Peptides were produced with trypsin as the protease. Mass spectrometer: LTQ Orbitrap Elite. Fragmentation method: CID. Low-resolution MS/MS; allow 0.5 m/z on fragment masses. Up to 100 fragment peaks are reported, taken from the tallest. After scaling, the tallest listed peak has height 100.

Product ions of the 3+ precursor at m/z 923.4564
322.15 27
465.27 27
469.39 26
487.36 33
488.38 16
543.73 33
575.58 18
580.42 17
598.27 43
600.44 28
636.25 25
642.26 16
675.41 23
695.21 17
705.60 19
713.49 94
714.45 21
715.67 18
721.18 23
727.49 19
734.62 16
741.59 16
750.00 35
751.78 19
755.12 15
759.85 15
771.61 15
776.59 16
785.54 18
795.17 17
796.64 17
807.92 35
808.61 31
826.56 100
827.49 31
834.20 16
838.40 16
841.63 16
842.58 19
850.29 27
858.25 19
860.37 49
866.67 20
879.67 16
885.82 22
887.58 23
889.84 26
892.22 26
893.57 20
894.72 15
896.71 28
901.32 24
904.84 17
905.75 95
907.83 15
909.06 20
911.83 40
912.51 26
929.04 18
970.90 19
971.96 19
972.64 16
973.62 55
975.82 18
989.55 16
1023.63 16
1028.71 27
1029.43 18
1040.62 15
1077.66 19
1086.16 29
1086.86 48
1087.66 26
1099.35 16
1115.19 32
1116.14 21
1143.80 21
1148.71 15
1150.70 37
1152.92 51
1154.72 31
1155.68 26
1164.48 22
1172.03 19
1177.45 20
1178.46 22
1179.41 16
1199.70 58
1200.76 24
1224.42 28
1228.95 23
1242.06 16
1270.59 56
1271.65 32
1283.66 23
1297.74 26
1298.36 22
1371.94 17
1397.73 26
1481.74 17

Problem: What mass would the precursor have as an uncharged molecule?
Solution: In daltons, 2767.347, from (m/z − 1.00728) × 3.

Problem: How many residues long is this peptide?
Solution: The peptide has 24 residues.

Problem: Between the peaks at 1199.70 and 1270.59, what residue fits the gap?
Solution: Subtraction gives 70.89, which matches the residue mass of alanine (A) (71.04).

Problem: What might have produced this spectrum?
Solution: M(ox)M(ox)GLPIGQLILATNENDVLDEFFR (near certain, 99%)

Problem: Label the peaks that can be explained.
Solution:
y2+	322.15
b4+	465.27
y3+	469.39
y4+	598.27
b12++	636.25
b6+	675.41
y5+	713.49
y12++	750.00
y13++	785.54
b15++	807.92
y6+	826.56
y6+ isotope	827.49
b8+	860.37
b9+	973.62
b19++	1028.71
y8+	1040.62
b20++	1086.16
b21++	1150.70
y20++	1152.92
y9+	1154.72
y9+ isotope	1155.68
b11+	1199.70
b11+ isotope	1200.76
b22++	1224.42
b12+	1270.59
b12+ isotope	1271.65
y10+	1283.66
b23++	1297.74
b13+	1371.94
y11+	1397.73

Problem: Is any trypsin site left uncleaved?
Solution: It has none.

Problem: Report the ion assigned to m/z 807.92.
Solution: The peak at m/z 807.92 belongs to b15++, i.e. the first 15 residues (MMGLPIGQLILATNE), charge 2+.